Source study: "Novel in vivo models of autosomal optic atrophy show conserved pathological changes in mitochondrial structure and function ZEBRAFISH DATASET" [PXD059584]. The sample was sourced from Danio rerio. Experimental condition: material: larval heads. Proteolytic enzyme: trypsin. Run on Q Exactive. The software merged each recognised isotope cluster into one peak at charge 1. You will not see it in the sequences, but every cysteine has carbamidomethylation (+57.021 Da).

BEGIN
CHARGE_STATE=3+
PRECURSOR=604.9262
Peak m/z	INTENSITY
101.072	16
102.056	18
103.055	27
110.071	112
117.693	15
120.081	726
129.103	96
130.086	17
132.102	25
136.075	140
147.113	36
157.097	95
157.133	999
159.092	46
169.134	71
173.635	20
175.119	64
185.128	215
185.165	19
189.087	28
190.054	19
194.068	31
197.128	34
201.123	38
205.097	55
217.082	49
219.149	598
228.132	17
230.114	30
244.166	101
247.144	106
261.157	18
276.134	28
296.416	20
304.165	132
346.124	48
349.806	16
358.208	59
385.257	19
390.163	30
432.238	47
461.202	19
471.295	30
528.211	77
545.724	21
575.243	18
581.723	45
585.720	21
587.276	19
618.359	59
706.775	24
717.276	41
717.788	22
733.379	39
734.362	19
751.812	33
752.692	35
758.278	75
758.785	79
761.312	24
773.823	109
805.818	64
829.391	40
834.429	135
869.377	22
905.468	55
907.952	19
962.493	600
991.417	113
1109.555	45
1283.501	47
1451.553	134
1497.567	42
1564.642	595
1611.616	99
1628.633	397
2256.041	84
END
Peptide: AISEELDHALNDM(+15.99)TSI, carrying a calcium ion in place of two protons (+37.947 Da) at an undetermined site
Conf.: outside chance
Runners-up: AISEELDHALNDM(+15.99)TSL, carrying a calcium ion in place of two protons (+37.947 Da) at an undetermined site (outside chance)
What each peak is (first sequence):
- 102.056: imm E
- 110.071: imm H
- 132.102: y1
- 157.133: a2
- 185.128: b2
- 201.123: y2-H2O
- 244.166: a3
- 346.124: int(SEE)
- 528.211: y9++
- 585.720: y10++
- 706.775: y12++
- 805.818: y14-H2O++
- 991.417: y9-CH4SO
- 1283.501: y11
- 1564.642: y14-CH4SO
- 1611.616: y14-NH3
- 1628.633: y14